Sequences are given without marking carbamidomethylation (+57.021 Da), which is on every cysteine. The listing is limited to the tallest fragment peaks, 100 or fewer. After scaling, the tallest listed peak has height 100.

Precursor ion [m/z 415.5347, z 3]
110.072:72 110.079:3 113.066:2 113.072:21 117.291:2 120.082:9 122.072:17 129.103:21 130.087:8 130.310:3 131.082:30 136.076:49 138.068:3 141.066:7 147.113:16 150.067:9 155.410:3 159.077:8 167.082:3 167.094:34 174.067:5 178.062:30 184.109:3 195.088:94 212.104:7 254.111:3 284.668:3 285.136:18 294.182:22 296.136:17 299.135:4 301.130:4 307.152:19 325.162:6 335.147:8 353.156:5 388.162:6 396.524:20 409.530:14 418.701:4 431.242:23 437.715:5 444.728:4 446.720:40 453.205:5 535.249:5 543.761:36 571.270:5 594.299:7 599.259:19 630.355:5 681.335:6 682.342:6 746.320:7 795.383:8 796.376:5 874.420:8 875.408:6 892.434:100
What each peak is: y1 +K at 147.113; y2 +F at 294.182; y3 +H at 431.242; y5 +SY at 681.335; y6 +N at 795.383; y7 +P at 892.434; y7++ at 446.720; y9++ +GH at 543.761; y10+++ +T at 396.524; b2 +GT at 159.077; b4 +GH at 353.156; y1-H2O at 129.103; y1-NH3 at 130.087; y7-H2O at 874.420; y7-NH3 at 875.408; y7-H2O++ at 437.715; y9-NH3++ at 535.249; b2-H2O at 141.066; b4-H2O at 335.147; a2 at 131.082; a4 at 325.162; p-H2O+++ at 409.530; int. GH-CO at 167.094; int. PN-CO at 184.109; int. GH at 195.088; int. PN at 212.104; int. HF at 285.136; int. TGH at 296.136; int. PNS at 299.135; int. YH at 301.130; int. SYH at 388.162; int. PNSYH at 599.259; imm(H) at 110.072; imm(F) at 120.082; imm(Y) at 136.076
Ranked matches:
  GTGHPNSYHFK (very high)
Modifications: none
Monoisotopic mass: 1243.5734 Da
Precursor error: +7.1 ppm
Explained intensity: 81%
Bond coverage: 8 of 10
Source protein: Beta-1,3-galactosyltransferase 2 (B3GALT2, O43825)
Taxon: Homo sapiens
Residues whose order the peaks leave open: G3-H4, S7-Y8

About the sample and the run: Organism(s): Homo sapiens. The protease here was trypsin. Ion dissociation was performed by HCD.